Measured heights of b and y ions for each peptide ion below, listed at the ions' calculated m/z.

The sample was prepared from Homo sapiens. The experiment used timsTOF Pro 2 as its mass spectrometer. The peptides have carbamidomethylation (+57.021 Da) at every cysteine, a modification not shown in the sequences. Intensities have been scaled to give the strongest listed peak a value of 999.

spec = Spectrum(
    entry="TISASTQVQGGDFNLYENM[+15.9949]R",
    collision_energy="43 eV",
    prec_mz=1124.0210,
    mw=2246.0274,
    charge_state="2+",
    peak_list=[(322.1544, 275, "y(2)"), (373.2082, 691, "b(4)"), (436.1973, 724, "y(3)"), (460.2402, 599, "b(5)"), (561.2878, 458, "b(6)"), (565.2399, 691, "y(4)"), (689.3464, 999, "b(7)"), (728.3032, 799, "y(5)"), (788.4149, 408, "b(8)"), (841.3873, 500, "y(6)"), (916.4734, 799, "b(9)"), (955.4302, 291, "y(7)"), (973.4949, 200, "b(10)"), (1030.5164, 508, "b(11)"), (1102.4987, 350, "y(8)"), (1145.5433, 433, "b(12)"), (1274.5470, 383, "y(10)"), (1292.6117, 425, "b(13)"), (1331.5685, 641, "y(11)"), (1406.6547, 516, "b(14)"), (1519.7388, 316, "b(15)"), (1558.6954, 175, "y(13)"), (1682.8020, 500, "b(16)"), (1686.7540, 316, "y(14)")]
)

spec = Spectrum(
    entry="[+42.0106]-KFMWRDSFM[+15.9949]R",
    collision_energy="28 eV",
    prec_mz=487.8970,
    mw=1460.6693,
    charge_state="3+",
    peak_list=[(235.1150, 815, "y(3)++"), (278.6310, 999, "y(4)++"), (322.1544, 868, "y(2)"), (469.2228, 920, "y(3)"), (556.2548, 973, "y(4)"), (644.2861, 412, "b(9)++"), (671.2817, 648, "y(5)"), (906.4291, 841, "b(6)"), (993.4611, 964, "b(7)")]
)

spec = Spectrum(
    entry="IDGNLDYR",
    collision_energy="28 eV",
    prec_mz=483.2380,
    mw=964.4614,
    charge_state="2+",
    peak_list=[(229.1183, 209, "b(2)"), (338.1823, 240, "y(2)"), (400.1827, 175, "b(4)"), (453.2092, 229, "y(3)"), (566.2933, 336, "y(4)"), (628.2937, 87, "b(6)"), (680.3362, 71, "y(5)"), (737.3577, 810, "y(6)"), (791.3570, 166, "b(7)"), (852.3846, 999, "y(7)")]
)

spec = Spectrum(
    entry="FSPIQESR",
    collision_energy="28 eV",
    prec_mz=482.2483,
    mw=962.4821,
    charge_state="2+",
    peak_list=[(262.1510, 485, "y(2)"), (519.2521, 355, "y(4)"), (632.3362, 449, "y(5)"), (729.3890, 999, "y(6)"), (816.4210, 362, "y(7)")]
)

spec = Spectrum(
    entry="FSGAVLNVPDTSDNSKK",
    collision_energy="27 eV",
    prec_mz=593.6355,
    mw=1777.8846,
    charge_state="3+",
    peak_list=[(496.2382, 393, "y(9)++"), (659.3359, 590, "y(12)++"), (689.3617, 999, "b(7)"), (744.3887, 212, "y(14)++"), (772.8994, 401, "y(15)++"), (779.3893, 181, "y(7)"), (816.4154, 393, "y(16)++"), (816.8969, 771, "b(16)++"), (894.4163, 370, "y(8)"), (991.4691, 189, "y(9)"), (1317.6644, 205, "y(12)")]
)